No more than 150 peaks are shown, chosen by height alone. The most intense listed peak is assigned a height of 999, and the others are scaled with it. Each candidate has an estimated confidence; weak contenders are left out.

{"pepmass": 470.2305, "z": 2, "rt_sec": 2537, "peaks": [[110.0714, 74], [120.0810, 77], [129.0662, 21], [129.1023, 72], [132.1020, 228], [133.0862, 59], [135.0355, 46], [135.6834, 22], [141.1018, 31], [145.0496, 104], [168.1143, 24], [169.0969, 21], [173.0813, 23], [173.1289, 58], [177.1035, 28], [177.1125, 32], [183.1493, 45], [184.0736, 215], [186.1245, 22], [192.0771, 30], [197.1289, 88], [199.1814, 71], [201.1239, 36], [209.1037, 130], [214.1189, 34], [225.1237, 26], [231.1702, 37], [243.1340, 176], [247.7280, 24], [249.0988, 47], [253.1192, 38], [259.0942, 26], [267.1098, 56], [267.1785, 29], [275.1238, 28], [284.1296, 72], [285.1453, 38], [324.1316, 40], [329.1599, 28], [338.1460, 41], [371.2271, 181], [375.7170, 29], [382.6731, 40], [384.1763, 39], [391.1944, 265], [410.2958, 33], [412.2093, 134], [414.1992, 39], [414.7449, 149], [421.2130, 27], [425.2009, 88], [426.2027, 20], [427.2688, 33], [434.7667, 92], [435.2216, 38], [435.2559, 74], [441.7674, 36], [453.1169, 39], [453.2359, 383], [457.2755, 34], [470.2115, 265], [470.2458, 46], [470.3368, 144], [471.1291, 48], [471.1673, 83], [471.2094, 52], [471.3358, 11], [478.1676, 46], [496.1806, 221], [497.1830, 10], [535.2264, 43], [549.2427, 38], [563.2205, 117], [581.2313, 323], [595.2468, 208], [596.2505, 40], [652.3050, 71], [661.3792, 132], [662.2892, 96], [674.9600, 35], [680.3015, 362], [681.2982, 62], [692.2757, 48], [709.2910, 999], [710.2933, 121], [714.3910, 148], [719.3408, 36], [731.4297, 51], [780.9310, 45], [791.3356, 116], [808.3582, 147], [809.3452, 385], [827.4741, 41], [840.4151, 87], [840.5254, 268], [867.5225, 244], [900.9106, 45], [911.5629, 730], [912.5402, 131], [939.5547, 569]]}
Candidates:
* AHDGDVNVI, 99%
Modified residues: none; Formula: C39H62N12O15; Monoisotopic mass: 938.4458 Da; Mass error: +0.7 ppm; Bonds covered: 6 of 8; Protein match: Glutamate-rich WD repeat-containing protein 1 (GRWD1, Q9BQ67); Protein positions: 306-314; Measured neutral mass: 938.446 Da
Fragment annotation: 132.1020 [y1] | 231.1702 [y2] | 209.1037 [b2] | 324.1316 [b3] | 496.1806 [b5] | 595.2468 [b6] | 709.2910 [b7] | 808.3582 [b8] | 478.1676 [b5-H2O] | 791.3356 [b8-NH3] | 681.2982 [a7] | 110.0714 [immonium H] | 497.1830 [b5 M+1] | 596.2505 [b6 M+1] | 710.2933 [b7 M+1]

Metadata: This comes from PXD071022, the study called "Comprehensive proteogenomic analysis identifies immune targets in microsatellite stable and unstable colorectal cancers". Sample origin: Homo sapiens. Sample details: material: primary tumor tissue (colon); clinical group: colorectal adenocarcinoma; extract: HLA class I peptides (W6/32 immunoprecipitation). The samples were not digested with a protease. Run on Orbitrap Ascend.